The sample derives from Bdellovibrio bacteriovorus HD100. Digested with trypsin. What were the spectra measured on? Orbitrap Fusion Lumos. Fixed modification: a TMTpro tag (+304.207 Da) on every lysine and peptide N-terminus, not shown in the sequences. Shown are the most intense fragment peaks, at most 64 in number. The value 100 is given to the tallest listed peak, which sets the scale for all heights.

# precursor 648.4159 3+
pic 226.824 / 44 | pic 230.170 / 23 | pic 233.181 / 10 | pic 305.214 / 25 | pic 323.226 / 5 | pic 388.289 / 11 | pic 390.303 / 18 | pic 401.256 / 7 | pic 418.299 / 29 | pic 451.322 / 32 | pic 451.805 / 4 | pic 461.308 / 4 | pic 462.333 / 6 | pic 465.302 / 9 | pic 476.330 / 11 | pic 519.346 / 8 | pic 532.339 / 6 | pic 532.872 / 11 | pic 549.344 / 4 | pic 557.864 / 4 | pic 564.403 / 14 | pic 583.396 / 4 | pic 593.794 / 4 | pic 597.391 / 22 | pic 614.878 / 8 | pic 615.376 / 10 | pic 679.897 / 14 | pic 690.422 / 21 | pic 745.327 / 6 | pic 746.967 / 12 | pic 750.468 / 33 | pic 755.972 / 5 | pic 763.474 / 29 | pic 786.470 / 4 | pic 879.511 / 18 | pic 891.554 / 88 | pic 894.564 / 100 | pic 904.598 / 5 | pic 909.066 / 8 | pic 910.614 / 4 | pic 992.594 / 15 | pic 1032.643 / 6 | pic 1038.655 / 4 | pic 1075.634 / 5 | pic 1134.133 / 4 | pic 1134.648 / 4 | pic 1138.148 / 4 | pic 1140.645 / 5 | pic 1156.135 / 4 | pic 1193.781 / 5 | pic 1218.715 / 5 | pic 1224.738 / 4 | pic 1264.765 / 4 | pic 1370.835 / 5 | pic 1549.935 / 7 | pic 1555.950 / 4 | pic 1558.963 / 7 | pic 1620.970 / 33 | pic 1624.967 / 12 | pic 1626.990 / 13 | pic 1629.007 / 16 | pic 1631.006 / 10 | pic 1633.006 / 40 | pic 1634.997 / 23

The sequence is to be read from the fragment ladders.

A neutral mass of 1942.226 Da follows from the precursor at m/z 648.4159 with charge 3+.

We read the y series from the C-terminus, starting from water plus a proton (19.018):
y1 451.322: +432.304 = K(+304.21)
y2 564.403: +113.081 = L/I
y? 750.468: +186.065 = possibly W, or A + D, or E + G (order not shown)
y? 879.511: +129.043 = E
y? 992.594: +113.083 = L/I
Gap from the last y ion to MH+: 950.64 = an unassigned stretch

b ladder from the N-terminus, baseline proton = 1.007:
b1 418.299: +417.292 = L/I with the terminal +304.21
b2 519.346: +101.047 = T
b? 1193.781: +674.435 = an unassigned stretch

From b 519.346, y 992.594 and the neutral mass: 432.30 = K(+304.21)

Putting the steps together: LTKLE[186.065 Da]LK. This is not a full sequence. Any L could be I.

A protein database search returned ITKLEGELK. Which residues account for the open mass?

GE accounts for the 186.065 gap (calc. 186.064).
The peptide's calculated mass is 1942.228 Da.

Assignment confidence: 99%
Peak annotations: 451.32 = y1 +K; 564.40 = y2 +L; 750.47 = y4 +GE; 879.51 = y5 +E; 992.59 = y6 +L; 763.47 = y8++ +TK; 418.30 = b1 +I; 519.35 = b2 +T; 476.33 = b3++ +K; 532.87 = b4++ +L; 1193.78 = b5 +E; 597.39 = b5++; 690.42 = b7++ +GE; 746.97 = b8++ +L; 390.30 = a1; 305.21 = cleaved tag